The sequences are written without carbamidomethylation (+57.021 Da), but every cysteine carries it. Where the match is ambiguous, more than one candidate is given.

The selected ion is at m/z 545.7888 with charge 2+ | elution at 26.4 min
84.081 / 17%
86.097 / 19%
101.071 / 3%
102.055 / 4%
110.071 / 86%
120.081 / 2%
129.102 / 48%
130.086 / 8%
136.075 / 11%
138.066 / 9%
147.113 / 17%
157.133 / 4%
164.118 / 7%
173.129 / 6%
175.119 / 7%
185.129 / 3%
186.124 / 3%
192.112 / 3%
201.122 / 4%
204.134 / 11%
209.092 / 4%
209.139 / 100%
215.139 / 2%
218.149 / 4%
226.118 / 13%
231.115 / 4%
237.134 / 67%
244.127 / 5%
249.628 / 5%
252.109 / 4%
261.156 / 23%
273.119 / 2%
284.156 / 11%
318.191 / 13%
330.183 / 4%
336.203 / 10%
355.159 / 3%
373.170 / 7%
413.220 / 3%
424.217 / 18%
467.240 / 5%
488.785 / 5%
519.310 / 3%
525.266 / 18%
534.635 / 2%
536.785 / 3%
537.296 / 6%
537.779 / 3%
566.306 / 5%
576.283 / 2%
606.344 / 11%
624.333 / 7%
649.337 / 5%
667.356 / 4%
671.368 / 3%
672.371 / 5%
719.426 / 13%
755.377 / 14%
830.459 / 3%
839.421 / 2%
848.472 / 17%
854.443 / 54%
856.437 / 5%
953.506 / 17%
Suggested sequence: HVVMVTYGGK, secure, 99%
Molecular formula: C49H79N13O13S
Monoisotopic mass: 1089.5641 Da
Error: -1.0 ppm
Residues whose order the peaks leave open: none
Annotation:
84.081 immonium K-17
110.071 immonium H
129.102 y1-18
130.086 y1-17
136.075 immonium Y
147.113 y1
173.129 int. VT-28
186.124 y2-18
201.122 int. VT
204.134 y2
209.139 a2
231.115 int. VM
237.134 b2
244.127 y3-17
261.156 y3
318.191 b3-18
330.183 int. VVM
336.203 b3
424.217 y4
467.240 b4
525.266 y5
536.785 prec-18^2
566.306 b5
624.333 y6
667.356 b6
755.377 y7
854.443 y8
953.506 y9
Another precursor seems to contribute: DKELSSLTAK, charge 2, m/z 546.30; its peaks: y2 218.149, b3 373.170, y5 519.310, y6 606.344, y7 719.426, y8 848.472

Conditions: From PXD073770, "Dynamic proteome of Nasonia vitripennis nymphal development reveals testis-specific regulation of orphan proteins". Biological source: Nasonia vitripennis. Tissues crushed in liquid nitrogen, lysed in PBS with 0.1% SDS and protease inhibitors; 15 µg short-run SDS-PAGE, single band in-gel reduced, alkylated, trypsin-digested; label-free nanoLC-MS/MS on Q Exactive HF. The peptides come from proteins digested with trypsin. Mass spectrometer used: Q Exactive HF.